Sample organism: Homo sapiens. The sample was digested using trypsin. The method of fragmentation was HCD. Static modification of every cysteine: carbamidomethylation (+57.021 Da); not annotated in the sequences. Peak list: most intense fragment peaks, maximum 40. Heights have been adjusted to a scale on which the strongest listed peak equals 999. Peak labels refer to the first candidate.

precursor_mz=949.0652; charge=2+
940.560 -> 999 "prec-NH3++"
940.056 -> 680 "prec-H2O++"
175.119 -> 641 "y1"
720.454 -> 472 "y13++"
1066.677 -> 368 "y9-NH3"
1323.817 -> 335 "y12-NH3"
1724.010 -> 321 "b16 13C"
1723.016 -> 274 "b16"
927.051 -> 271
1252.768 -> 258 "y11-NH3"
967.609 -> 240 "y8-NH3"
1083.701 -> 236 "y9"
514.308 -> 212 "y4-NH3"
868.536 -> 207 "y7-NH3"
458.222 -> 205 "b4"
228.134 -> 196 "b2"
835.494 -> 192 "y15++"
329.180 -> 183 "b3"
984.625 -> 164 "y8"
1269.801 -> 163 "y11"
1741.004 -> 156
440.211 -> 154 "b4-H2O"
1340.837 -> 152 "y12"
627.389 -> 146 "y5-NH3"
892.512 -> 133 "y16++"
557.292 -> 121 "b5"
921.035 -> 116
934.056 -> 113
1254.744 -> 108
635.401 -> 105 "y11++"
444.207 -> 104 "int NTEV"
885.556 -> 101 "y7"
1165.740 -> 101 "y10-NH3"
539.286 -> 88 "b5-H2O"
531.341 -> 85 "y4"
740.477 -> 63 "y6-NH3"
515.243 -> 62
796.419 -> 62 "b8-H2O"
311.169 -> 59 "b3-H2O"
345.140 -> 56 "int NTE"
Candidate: LNTEVASVVVQLLSIRR
Estimated confidence: 99%
PTMs: none
Formula: C83H149N25O25
Theoretical neutral mass: 1896.1156 Da
Mass error: +0.1 ppm
Cleavages seen: 11 of 16
Order taken from the database: S7-V8, Q11-L13, S14-R16